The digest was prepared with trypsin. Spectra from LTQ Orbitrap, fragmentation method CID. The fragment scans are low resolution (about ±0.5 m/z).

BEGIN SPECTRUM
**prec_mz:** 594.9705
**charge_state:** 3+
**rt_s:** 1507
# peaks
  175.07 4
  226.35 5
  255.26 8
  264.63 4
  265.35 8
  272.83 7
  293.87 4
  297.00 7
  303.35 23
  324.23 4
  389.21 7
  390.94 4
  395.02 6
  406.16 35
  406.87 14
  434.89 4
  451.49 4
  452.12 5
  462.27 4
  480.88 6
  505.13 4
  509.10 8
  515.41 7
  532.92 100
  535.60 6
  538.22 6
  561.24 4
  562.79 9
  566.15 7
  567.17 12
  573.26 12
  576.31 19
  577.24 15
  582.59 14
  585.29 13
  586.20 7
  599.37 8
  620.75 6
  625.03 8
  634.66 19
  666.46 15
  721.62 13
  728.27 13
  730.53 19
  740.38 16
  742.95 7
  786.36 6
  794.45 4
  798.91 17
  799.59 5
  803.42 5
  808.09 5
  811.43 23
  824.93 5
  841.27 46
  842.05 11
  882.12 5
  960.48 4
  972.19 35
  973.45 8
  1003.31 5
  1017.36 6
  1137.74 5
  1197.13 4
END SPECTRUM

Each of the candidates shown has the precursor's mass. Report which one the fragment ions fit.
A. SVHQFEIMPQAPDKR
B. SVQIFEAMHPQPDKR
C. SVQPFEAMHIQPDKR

Option A. Matched b and y ions per candidate: 21 for A, 7 for B and 6 for C.

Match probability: 99%
Assignments: {"y1": 175.07, "y2": 303.35, "b3": 324.23, "y7++": 406.16, "b4": 452.12, "y4": 515.41, "y13+++": 532.92, "b11++": 634.66, "y11++": 666.46, "b6": 728.27, "y12++": 730.53, "y13++": 798.91, "y7": 811.43, "b7": 841.27, "b8": 972.19}